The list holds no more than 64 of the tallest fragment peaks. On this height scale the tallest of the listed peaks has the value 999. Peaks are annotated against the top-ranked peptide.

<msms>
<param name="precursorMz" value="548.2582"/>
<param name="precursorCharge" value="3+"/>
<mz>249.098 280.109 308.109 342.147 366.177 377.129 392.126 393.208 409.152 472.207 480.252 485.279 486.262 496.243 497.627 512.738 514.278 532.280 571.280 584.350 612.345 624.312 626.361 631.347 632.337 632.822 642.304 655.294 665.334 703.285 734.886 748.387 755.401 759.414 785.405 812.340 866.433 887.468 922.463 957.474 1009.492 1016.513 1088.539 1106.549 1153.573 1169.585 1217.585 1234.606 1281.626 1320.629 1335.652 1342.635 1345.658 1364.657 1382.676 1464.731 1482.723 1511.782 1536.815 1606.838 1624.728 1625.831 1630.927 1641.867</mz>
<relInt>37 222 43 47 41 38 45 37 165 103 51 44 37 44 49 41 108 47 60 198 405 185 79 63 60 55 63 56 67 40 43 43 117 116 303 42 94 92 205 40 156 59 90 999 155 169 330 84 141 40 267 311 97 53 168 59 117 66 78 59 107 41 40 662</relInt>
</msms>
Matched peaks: 1106.549 y9, 1217.585 y10-NH3, 785.405 y6, 1335.652 y11, 280.109 a2, 922.463 y7, 409.152 b3, 1009.492 y8, 1482.723 y12, 472.207 y3, 1088.539 y9-H2O, 1234.606 y10, 655.294 y5-NH3, 496.243 y8-H2O++, 308.109 b2, 703.285 b6-H2O, 393.208 y6++
Proposed sequence: C[Carbamidomethyl]FTQPSHLSIHC[Carbamidomethyl]R
ID confidence: 0.99
Alternatives: n/a
Molecular formula: C69H107N23O20S2; Backbone bonds with an ion: 8 of 12; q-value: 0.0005; Neutral mass: 1641.753 Da

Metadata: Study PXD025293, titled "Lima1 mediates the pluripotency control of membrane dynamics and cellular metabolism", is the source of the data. The analysed material came from Mus musculus. Digested with trypsin. The measurements were made on timsTOF Pro. Processing: isotope clusters collapsed and converted to charge 1; other peaks left as measured.